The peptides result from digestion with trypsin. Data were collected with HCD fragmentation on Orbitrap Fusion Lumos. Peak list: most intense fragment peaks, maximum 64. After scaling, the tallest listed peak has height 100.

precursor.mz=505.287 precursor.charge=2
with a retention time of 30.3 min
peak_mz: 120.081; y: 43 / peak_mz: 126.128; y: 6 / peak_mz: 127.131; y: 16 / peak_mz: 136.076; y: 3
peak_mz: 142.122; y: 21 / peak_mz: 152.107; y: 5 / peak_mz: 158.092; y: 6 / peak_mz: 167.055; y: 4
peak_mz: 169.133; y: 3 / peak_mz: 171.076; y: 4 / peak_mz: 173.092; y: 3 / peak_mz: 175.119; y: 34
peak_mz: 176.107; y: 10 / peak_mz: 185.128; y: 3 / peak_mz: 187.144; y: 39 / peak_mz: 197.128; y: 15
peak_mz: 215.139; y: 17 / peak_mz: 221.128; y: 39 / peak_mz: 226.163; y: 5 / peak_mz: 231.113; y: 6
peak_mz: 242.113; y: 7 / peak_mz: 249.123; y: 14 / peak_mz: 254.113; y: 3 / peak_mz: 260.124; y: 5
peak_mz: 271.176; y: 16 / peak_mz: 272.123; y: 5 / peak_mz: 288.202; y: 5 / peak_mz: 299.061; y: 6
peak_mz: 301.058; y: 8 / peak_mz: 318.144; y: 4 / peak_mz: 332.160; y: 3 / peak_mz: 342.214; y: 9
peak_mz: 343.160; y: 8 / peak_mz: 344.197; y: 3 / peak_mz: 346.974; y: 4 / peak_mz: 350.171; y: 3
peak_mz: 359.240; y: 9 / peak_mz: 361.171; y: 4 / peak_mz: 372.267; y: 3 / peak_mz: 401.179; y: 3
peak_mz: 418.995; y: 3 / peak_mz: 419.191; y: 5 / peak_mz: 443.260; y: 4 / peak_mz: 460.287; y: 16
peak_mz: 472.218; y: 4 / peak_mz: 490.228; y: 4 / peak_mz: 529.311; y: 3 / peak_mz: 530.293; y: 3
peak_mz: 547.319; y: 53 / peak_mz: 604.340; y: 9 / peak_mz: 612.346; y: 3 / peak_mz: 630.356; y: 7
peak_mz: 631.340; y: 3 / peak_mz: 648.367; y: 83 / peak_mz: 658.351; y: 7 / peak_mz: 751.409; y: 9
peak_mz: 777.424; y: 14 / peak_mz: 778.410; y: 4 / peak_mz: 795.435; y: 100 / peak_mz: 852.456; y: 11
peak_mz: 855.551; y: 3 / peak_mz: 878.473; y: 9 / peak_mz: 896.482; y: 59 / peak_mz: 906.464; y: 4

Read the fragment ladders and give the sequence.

At charge 2+, a precursor m/z of 505.287 gives a neutral mass of 1008.559 Da.

Take water plus a proton (19.018) as the start and read the y series from the C-terminus:
y1 175.119: +156.101 = R
y2 288.202: +113.083 = L/I
y3 359.240: +71.038 = A
y4 460.287: +101.047 = T
y5 547.319: +87.032 = S
y6 648.367: +101.048 = T
y7 795.435: +147.068 = F
y8 896.482: +101.047 = T
What is left from the last y ion to MH+: 113.08 = L/I

The matching sequence is ITFTSTALR, which has a calculated mass of 1008.560 Da. These steps cannot tell L from I.

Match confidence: near certain
Fragment matches:
- 120.08: imm F
- 158.09: y1-NH3
- 173.09: internal TA
- 175.12: y1
- 185.13: internal AL
- 187.14: a2
- 197.13: b2-H2O
- 215.14: b2
- 221.13: internal TF-CO
- 231.11: internal TF-H2O
- 242.11: internal STA-H2O
- 249.12: internal TF
- 260.12: internal STA
- 271.18: y2-NH3
- 288.20: y2
- 332.16: internal TFT-H2O
- 342.21: y3-NH3
- 344.20: b3-H2O
- 350.17: internal TFT
- 359.24: y3
- 361.17: internal TSTA
- 443.26: y4-NH3
- 460.29: y4
- 529.31: y5-H2O
- 530.29: y5-NH3
- 547.32: y5
- 630.36: y6-H2O
- 631.34: y6-NH3
- 648.37: y6
- 777.42: y7-H2O
- 778.41: y7-NH3
- 795.44: y7
- 878.47: y8-H2O
- 896.48: y8